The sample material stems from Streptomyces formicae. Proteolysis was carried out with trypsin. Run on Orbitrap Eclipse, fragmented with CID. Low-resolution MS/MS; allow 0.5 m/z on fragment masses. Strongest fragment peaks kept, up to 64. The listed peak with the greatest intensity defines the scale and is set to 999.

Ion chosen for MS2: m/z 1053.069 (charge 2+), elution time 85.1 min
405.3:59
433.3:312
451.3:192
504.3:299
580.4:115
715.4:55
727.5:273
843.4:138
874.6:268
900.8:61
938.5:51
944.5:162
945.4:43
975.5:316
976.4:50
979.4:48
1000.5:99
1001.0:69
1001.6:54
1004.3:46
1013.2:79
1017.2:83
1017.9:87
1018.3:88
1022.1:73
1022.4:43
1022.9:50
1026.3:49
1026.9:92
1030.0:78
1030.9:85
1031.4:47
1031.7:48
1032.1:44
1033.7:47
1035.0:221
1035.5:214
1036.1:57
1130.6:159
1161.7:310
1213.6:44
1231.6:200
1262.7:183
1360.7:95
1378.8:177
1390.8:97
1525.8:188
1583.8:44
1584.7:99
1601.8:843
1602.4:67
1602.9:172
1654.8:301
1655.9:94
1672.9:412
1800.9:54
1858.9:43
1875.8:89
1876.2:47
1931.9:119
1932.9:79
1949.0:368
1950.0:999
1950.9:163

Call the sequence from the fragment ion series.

With a charge of 2+, the precursor at m/z 1053.069 amounts to 2104.123 Da as a neutral molecule.

Stepping through the y ions from the C-terminus, beginning from water plus a proton (19.018):
y1 451.3: +432.3 = K(+304.21)
y2 580.4: +129.1 = E
y3 727.5: +147.1 = F
y4 874.6: +147.1 = F
y5 975.5: +100.9 = T
y6 1161.7: +186.2 = W
y7 1262.7: +101.0 = T
y8 1390.8: +128.1 = Q
y10 1601.8: +211.0 = a mass that would fit N + P
y11 1672.9: +71.1 = A
Remainder from the last y ion to MH+: 432.2 = Q with the terminal +304.21

b series from the N-terminal end, starting value H+ (1.007):
b1 433.3: +432.3 = Q with the terminal +304.21
b2 504.3: +71.0 = A
b4 715.4: +211.1 = a mass that would fit N + P
b5 843.4: +128.0 = Q
b6 944.5: +101.1 = T
b7 1130.6: +186.1 = W
b8 1231.6: +101.0 = T
b9 1378.8: +147.2 = F
b10 1525.8: +147.0 = F
b11 1654.8: +129.0 = E
What is left from the last b ion to MH+ less water: 432.3 = K(+304.21)

So far the sequence reads (tmtpro)-QA<211.1>QTWTFFEK(tmtpro), with masses in place of the unread parts.

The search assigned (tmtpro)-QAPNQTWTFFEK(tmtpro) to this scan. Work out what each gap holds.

Gap 211.1 -> PN (211.096)
Its calculated mass is 2104.124 Da, and the precursor gives 2104.123.

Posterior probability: 99%
Peaks accounted for: 405.3 a1 | 433.3 b1 | 451.3 y1 | 504.3 b2 | 580.4 y2 | 715.4 b4 | 727.5 y3 | 843.4 b5 | 874.6 y4 | 944.5 b6 | 945.4 b6 isotope | 975.5 y5 | 976.4 y5 isotope | 1130.6 b7 | 1161.7 y6 | 1213.6 b8-H2O | 1231.6 b8 | 1262.7 y7 | 1360.7 b9-H2O | 1378.8 b9 | 1390.8 y8 | 1525.8 b10 | 1583.8 y10-H2O | 1601.8 y10 | 1654.8 b11 | 1672.9 y11